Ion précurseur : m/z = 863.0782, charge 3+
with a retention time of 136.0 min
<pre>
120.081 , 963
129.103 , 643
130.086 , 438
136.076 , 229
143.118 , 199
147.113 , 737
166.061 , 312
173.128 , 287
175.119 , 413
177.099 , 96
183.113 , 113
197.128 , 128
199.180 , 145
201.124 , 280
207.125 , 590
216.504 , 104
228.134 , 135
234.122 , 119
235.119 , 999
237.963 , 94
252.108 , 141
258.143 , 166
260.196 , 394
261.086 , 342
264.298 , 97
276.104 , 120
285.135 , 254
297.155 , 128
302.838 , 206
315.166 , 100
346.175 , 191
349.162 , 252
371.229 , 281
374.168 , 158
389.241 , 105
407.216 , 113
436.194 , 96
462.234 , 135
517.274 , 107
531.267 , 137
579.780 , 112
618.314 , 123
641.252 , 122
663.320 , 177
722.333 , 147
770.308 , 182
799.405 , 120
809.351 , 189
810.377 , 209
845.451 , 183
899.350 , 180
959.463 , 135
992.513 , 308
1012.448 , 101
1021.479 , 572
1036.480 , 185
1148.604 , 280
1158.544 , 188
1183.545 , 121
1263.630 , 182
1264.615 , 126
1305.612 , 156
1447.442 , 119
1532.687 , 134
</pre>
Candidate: YN(-nh3)LPHNSLNFVFHGGSGSSAEEIK (likely, 70%)
Identified fragments:
m/z 120.081: F immonium
m/z 129.103: y1-H2O
m/z 130.086: y1-NH3
m/z 136.076: Y immonium
m/z 147.113: y1
m/z 252.108: internal HGG
m/z 260.196: y2
m/z 261.086: b2
m/z 297.155: internal NSL-H2O
m/z 315.166: internal NSL
m/z 346.175: a3
m/z 349.162: internal PHN
m/z 371.229: y3-H2O
m/z 374.168: b3
m/z 389.241: y3
m/z 436.194: internal PHNS
m/z 462.234: internal SLNF
m/z 531.267: internal FVFH
m/z 579.780: y12++
m/z 663.320: internal PHNSLN
m/z 722.333: b6
m/z 809.351: b7
m/z 1021.479: y11
m/z 1036.480: b9
m/z 1158.544: y12
m/z 1183.545: b10
m/z 1264.615: b11-H2O
m/z 1305.612: y13

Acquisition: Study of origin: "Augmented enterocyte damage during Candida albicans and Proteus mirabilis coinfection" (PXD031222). Species in the dataset: Candida albicans and Proteus mirabilis HI4320. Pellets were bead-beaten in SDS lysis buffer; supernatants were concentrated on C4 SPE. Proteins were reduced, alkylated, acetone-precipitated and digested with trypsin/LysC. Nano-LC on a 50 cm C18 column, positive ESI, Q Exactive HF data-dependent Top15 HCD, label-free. Sample conditions: strain: HI4320; medium: KBM cell culture medium; treatment: none (unconditioned medium); time: 5 h. Digestion was done with trypsin. Mass spectrometer: Q Exactive HF.